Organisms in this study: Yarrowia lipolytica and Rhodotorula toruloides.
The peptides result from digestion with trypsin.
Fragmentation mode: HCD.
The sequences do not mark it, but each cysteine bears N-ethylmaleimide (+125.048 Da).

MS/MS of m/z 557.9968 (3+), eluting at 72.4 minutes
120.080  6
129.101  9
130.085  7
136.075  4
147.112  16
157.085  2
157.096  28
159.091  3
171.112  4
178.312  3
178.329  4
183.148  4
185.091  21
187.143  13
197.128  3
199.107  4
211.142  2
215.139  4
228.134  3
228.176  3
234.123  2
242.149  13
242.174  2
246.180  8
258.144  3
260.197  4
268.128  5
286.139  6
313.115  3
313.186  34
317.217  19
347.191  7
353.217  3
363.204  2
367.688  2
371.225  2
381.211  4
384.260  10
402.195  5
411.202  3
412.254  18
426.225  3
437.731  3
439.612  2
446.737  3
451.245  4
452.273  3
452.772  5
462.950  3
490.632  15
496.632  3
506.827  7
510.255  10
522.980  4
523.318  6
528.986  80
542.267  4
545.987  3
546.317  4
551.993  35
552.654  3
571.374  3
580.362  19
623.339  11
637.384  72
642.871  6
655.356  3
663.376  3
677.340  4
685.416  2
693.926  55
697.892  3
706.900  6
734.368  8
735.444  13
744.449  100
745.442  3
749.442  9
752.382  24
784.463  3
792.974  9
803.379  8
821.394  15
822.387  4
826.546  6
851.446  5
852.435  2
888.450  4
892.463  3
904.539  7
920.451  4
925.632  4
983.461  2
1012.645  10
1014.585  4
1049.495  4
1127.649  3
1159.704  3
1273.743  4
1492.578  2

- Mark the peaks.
  y(1) 147.112
y(2) 260.197
y(5) 571.374
y(7) 826.546
y(9) 1012.645
y(9)++ 506.827
y(10) 1159.704
y(10)++ 580.362
y(11) 1273.743
y(11)++ 637.384
y(12)++ 693.926
y(12)+++ 462.950
y(13)++ 744.449
y(13)+++ 496.632
y(14)++ 792.974
y(14)+++ 528.986
b(2) 185.091
b(3) 286.139
b(13)++ 706.900
y(1)-H2O 129.101
y(1)-NH3 130.085
y(12)-NH3++ 685.416
y(13)-H2O++ 735.444
y(14)-NH3++ 784.463
b(3)-H2O 268.128
b(4)-H2O 381.211
b(13)-H2O++ 697.892
a(2) 157.096
a(3) 258.144
p-H2O+++ 551.993
int(PT-CO) 171.112
int(PL-CO) 183.148
int(TL-CO) 187.143
int(TL-H2O) 197.128
int(PT) 199.107
int(PL) 211.142
int(TL) 215.139
int(LN) 228.134
immonium F 120.080

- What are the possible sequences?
  SPTLNFSVVRPLTIK
Match confidence: secure, 99%